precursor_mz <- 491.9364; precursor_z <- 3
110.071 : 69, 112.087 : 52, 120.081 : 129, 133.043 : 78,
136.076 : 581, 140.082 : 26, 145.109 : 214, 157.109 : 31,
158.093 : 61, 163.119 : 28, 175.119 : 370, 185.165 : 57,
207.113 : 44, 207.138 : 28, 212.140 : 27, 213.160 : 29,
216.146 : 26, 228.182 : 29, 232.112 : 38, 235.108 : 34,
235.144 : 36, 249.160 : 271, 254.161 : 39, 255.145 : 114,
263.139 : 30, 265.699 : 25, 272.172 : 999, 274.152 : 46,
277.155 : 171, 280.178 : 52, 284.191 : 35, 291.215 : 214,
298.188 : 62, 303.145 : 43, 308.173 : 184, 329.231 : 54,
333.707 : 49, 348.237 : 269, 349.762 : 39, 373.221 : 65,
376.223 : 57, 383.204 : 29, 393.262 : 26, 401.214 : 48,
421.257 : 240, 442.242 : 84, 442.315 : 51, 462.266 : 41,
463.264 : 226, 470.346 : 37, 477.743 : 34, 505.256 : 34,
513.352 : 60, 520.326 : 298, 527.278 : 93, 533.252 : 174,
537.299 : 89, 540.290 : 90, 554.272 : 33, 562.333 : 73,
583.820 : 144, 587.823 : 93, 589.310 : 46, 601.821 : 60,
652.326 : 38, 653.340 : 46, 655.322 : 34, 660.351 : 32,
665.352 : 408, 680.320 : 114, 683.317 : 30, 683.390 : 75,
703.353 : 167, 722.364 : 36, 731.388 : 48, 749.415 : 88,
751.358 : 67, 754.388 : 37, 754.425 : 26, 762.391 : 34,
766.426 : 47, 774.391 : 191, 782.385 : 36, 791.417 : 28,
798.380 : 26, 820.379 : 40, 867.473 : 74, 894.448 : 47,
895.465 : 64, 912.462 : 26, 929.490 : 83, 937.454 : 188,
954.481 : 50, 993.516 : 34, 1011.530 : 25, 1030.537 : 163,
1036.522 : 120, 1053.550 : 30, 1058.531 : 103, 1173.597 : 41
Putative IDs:
1. [iTRAQ4plex]-YIVYAYREPR - 99%
Formula: C67[13C]3H104N17[15N]O17
Monoisotopic mass: 1472.7898 Da
Error: -1.6 ppm
Explained intensity: 53%
Cleavages seen: 8 of 9
From protein: Zona pellucida-binding protein 1 (Zpbp, Q62522)
Organism: Mus musculus
Precursor neutral mass: 1472.787 Da
Peak identities: 112.087 = R-17 immonium, 136.076 = Y immonium, 145.109 = cleaved tag, 157.109 = y1-18, 158.093 = y1-17, 175.119 = y1, 185.165 = IV-28 internal, 207.113 = YA-28 internal, 213.160 = IV internal, 235.108 = YA internal, 235.144 = VY-28 internal, 254.161 = y2-18, 255.145 = y2-17, 263.139 = VY internal, 272.172 = y2, 280.178 = a1, 308.173 = b1, 376.223 = IVY internal, 383.204 = y3-18, 393.262 = a2, 401.214 = y3, 421.257 = b2, 477.743 = y7(2+), 520.326 = b3, 527.278 = y8(2+), 537.299 = b7(2+), 540.290 = y4-17, 554.272 = YAYR internal, 583.820 = y9(2+), 601.821 = b8(2+), 683.390 = b4, 703.353 = y5-17, 754.425 = b5, 774.391 = y6-17, 791.417 = y6, 937.454 = y7-17, 954.481 = y7, 1036.522 = y8-17, 1053.550 = y8

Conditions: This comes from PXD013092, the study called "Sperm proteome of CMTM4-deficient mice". Biological source: Mus musculus. Recorded for this sample: material: sperm; itraq mix: Cmtm4 knockout and wild type. Cleavage enzyme: trypsin. For these measurements the instrument was Q Exactive.